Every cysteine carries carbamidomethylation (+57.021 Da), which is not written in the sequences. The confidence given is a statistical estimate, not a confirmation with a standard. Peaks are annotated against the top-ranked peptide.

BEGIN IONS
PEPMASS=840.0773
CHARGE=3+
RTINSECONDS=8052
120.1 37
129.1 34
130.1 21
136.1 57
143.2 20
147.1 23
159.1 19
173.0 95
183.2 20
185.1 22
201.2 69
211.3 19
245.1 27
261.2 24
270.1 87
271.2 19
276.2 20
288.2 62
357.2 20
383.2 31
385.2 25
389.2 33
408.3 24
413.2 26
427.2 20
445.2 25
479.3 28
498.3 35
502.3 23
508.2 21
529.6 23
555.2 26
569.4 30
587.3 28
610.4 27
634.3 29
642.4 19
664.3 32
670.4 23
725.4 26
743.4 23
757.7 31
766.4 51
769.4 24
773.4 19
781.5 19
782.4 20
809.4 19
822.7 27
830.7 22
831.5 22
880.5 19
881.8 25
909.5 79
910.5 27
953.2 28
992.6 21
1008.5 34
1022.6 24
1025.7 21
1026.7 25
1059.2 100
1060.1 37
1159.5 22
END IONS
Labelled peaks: 120.1 is imm. F; 129.1 is y1-H2O; 136.1 is imm. Y; 147.1 is y1; 159.1 is imm. W; 183.2 is b2-H2O; 201.2 is b2; 261.2 is y2; 270.1 is b3-H2O; 288.2 is b3; 408.3 is y3; 479.3 is y4; 498.3 is b5; 642.4 is y5; 725.4 is b7-NH3 or y6-H2O; 743.4 is y6; 809.4 is b14^2+; 831.5 is y14^2+; 1159.5 is y20^2+
Best match: SISIPDQ[Deamidated]DRFWLSAGTTYAFNK
Confidence in the match: doubtful
Precursor neutral mass: 2517.210 Da

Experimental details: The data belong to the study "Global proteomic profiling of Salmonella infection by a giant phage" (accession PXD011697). Sample conditions: organism: Salmonella enterica serovar Typhimurium; material: cells; medium: M9CA medium with glucose. The protein sample was treated with trypsin for digestion. Note that the instrument was Orbitrap Fusion Lumos. Fragments were measured at unit resolution, so match them within 0.5 m/z.